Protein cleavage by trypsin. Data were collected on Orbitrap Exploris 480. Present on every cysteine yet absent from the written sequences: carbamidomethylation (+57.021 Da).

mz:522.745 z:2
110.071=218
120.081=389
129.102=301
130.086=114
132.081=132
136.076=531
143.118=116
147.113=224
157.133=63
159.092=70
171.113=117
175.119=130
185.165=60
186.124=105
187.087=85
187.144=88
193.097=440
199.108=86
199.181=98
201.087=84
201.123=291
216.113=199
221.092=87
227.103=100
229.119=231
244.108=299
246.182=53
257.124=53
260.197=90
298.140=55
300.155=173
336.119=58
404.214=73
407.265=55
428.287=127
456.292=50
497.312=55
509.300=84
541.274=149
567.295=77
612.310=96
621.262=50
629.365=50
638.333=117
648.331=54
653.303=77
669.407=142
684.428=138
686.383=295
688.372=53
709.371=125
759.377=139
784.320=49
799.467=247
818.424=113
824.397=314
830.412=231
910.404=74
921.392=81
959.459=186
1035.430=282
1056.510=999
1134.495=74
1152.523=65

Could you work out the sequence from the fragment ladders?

The precursor has m/z 522.745 and charge 2+, which gives a neutral mass of 1043.475 Da.

Stepping through the y ions from the C-terminus, beginning from water plus a proton (19.018):
y1 147.113: +128.095 = K
y2 260.197: +113.084 = L/I
y3 407.265: +147.068 = F
y4 567.295: +160.030 = C(+57.02)
y5 638.333: +71.038 = A
y6 709.371: +71.038 = A
y7 824.397: +115.026 = D
Subtracting the last y ion from MH+: 220.09 = a gap consistent with G + Y

b series, reading in from the N-terminus, initial value a proton (1.007):
b2 221.092: +220.085 = a gap consistent with G + Y
b3 336.119: +115.027 = D

Combined: [220.085]DAACFLK. These steps give only the mass of each gap. I and L are not distinguished.

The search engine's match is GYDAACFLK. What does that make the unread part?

The gap of 220.085 is GY, calculated 220.085.
Whole peptide: calculated 1043.475 Da, measured 1043.475.

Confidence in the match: 99%
Fragment matches: 136.08 = Imm-Y, 193.10 = a2+, 120.08 = Imm-F, 824.40 = y7+, 129.10 = y1-H2O+, 147.11 = y1+, 709.37 = y6+, 638.33 = y5+, 130.09 = y1-NH3+, 260.20 = y2+, 221.09 = b2+, 567.30 = y4+, 336.12 = b3+, 407.27 = y3+